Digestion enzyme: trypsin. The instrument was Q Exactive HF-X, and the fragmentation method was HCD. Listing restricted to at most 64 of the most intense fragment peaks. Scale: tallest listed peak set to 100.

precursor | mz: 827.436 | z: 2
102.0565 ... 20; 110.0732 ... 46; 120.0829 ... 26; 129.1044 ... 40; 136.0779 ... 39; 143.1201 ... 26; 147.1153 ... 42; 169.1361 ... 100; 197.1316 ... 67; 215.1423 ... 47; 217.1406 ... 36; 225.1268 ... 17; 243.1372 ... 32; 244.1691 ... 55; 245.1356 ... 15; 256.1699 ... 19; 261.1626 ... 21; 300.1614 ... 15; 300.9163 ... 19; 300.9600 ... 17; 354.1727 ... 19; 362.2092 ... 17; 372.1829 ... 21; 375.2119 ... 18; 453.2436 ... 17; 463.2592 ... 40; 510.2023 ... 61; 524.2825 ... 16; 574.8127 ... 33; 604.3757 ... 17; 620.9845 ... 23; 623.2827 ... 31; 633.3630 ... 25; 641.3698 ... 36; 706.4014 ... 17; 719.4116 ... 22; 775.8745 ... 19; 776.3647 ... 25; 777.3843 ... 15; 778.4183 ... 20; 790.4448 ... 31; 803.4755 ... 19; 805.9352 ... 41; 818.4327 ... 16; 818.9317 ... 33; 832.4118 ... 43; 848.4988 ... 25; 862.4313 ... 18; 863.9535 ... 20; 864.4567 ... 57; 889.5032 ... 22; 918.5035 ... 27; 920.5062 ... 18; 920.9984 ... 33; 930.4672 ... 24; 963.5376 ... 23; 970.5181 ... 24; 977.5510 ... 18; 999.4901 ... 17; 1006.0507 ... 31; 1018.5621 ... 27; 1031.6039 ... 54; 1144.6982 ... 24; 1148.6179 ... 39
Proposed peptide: [+43.0058]-EAEHILDAVGITTNK
Confidence: 60%
Not ruled out: none of these, 40%
Observed mass: 1652.857 Da
Annotation:
- b4, 510.20
- Imm-H, 110.07
- y1, 147.12
- y1-H2O, 129.10
- y4, 463.26
- y12^2+, 641.37
- prec-NH3^2+, 818.93
- b5, 623.28
- y9, 918.50
- y6, 633.36
- y2, 261.16
- Imm-E, 102.06
- y8, 803.48
- y3, 362.21
- prec-H2O^2+, 818.43